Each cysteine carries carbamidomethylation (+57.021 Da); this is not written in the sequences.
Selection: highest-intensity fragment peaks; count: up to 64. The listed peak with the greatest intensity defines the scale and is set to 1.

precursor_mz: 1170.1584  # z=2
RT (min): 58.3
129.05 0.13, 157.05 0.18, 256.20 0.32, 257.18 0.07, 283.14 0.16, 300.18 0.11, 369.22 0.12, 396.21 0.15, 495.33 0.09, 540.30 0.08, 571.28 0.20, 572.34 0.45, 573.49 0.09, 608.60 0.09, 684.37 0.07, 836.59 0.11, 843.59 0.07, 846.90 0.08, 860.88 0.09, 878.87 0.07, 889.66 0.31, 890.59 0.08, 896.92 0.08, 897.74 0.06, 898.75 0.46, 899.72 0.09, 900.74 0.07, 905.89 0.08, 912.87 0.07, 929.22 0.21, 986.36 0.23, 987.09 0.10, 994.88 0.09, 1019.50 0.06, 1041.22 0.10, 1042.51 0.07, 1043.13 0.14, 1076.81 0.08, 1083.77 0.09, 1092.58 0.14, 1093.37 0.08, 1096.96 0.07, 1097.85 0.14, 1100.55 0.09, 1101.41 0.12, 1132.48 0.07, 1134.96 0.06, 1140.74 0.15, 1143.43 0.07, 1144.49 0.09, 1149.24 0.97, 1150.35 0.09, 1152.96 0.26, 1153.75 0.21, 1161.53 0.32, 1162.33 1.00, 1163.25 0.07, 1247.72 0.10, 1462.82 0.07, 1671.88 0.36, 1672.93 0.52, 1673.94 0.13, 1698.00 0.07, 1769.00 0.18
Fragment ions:
  572.34 y5
  1671.88 y14
  256.20 b2
  1161.53 parent-H2O 2+
  929.22 y16 2+
  157.05 b1
  1092.58 b10
  129.05 a1 or y1-H2O
  369.22 b3
  836.59 y14 2+
  1247.72 y10
  573.49 y5 13C
  1100.55 y9
  540.30 b5
  1042.51 y18 2+
  843.59 y7
  684.37 b12 2+
Best candidate: (carb)-LVINGKPITIFQERDPTNIK
Certainty: probable
Modified residues: carbamylation on the N-terminus; Formula: C105H175N29O31; Explained intensity: 27%; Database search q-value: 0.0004; Residues the ladder does not order: P7-I10, R14-D15, P16-K20

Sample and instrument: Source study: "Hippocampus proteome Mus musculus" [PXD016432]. The origin of the sample is Mus musculus. Proteins were digested with trypsin. Tandem mass spectra were obtained on Orbitrap Fusion ETD by means of HCD fragmentation. Fragment tolerance: 0.5 m/z.